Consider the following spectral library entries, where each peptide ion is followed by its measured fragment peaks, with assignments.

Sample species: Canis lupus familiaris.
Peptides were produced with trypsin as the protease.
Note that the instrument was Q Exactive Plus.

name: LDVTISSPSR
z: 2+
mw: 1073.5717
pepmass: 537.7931
mz: [84.081, 86.097, 88.040, 101.071, 102.055, 110.072, 112.087, 115.087, 116.071, 120.081, 127.086, 129.102, 133.043, 136.076, 143.118, 147.113, 155.081, 157.133, 167.056, 171.112, 173.092, 173.128, 175.119, 177.102, 183.149, 185.091, 185.128, 186.087, 187.108, 187.144, 199.180, 200.139, 201.087, 201.123, 204.134, 207.113, 214.119, 215.103, 215.139, 219.117, 226.119, 228.134, 229.118, 232.141, 233.164, 244.166, 246.127, 249.160, 261.159, 261.972, 275.172, 284.172, 298.138, 299.062, 300.062, 301.129, 301.187, 314.171, 316.151, 328.187, 335.149, 341.146, 342.177, 359.202, 372.225, 383.230, 408.618, 411.224, 416.038, 429.231, 434.728, 435.231, 446.234, 461.275, 464.192, 503.256, 515.913, 528.312, 533.268, 593.236, 646.352, 661.296, 692.304, 703.374, 706.180, 714.381, 715.380, 747.400, 762.337, 771.398, 772.403, 776.411, 821.345, 834.236, 846.468, 869.454, 891.261, 961.495, 1004.343, 1005.491]
y: [9, 100, 2, 10, 5, 9, 4, 2, 2, 21, 3, 12, 2, 8, 2, 7, 8, 12, 3, 4, 5, 7, 15, 6, 1, 2, 6, 2, 3, 7, 4, 3, 6, 19, 2, 1, 2, 2, 5, 1, 2, 2, 26, 4, 5, 2, 2, 2, 2, 3, 2, 3, 4, 7, 7, 2, 2, 1, 3, 4, 3, 2, 11, 5, 1, 1, 4, 7, 3, 2, 3, 9, 7, 1, 2, 1, 3, 2, 37, 3, 21, 2, 5, 1, 7, 2, 2, 31, 3, 3, 6, 1, 6, 2, 10, 2, 11, 7, 14, 8]
ann: [null, "imm(L/I)", "imm(D)", null, null, null, "imm(R-NH3)", null, null, null, null, null, null, null, null, null, null, null, null, null, null, null, "y1+", null, null, "int. SP", null, null, "int. DV-CO", "int. TI-CO", null, null, null, "a2+", null, null, null, "int. DV", "int. TI", null, null, null, "b2+", null, null, null, null, null, null, null, null, null, "int. DVT-H2O", null, null, null, null, null, "int. DVT", "b3+", null, null, "y3-NH3+", "y3+", null, null, null, "b4-H2O+", null, "b4+", null, null, "y4+", null, null, null, null, null, "y5+", null, "y6+", null, null, null, null, null, null, "y7+", null, null, null, null, null, null, "y8+", null, null, "y9+", null, null]
Certainty: confident

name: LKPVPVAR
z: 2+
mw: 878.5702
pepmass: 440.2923
mz: [70.066, 71.050, 72.081, 74.061, 84.045, 84.081, 86.097, 87.056, 88.040, 101.071, 102.055, 110.072, 112.087, 115.087, 116.071, 120.081, 127.050, 127.087, 129.066, 129.102, 133.043, 136.076, 143.118, 144.077, 147.113, 155.081, 156.077, 159.113, 169.133, 172.072, 173.092, 173.128, 175.119, 185.056, 185.092, 186.123, 187.108, 197.128, 197.165, 201.123, 209.140, 221.642, 225.050, 229.132, 230.059, 235.105, 237.136, 241.093, 242.186, 246.155, 246.181, 261.972, 268.166, 270.145, 276.066, 285.134, 288.203, 302.114, 312.177, 319.703, 347.229, 352.161, 382.245, 383.751, 400.160, 402.246, 442.277, 448.275, 473.283, 490.262, 541.351, 603.336, 614.257, 620.352, 638.398, 693.352, 707.386, 764.401, 774.391]
y: [19, 10, 18, 4, 12, 14, 25, 6, 12, 3, 7, 13, 2, 1, 3, 15, 3, 2, 2, 100, 3, 3, 3, 3, 9, 4, 2, 10, 13, 3, 3, 2, 13, 1, 1, 1, 2, 8, 1, 1, 2, 3, 2, 2, 2, 2, 1, 2, 4, 1, 4, 1, 2, 10, 2, 1, 8, 1, 1, 1, 1, 2, 1, 1, 3, 2, 17, 1, 6, 2, 1, 1, 2, 4, 47, 1, 2, 1, 2]
ann: ["imm(P)", null, "imm(V)", null, null, "imm(K-NH3)", "imm(L/I)", null, null, null, null, null, "imm(R-NH3)", null, null, null, null, null, null, null, null, null, null, null, null, null, null, null, null, null, null, null, "y1+", null, null, null, null, null, null, null, null, "y4++", null, "y2-NH3+", null, null, null, null, "b2+", "y2+", null, null, "int. PVA", null, null, null, null, null, null, "y6++", null, null, null, "y7++", null, null, "y4+", null, null, null, "y5+", null, null, null, "y6+", null, null, null, null]
Certainty: probable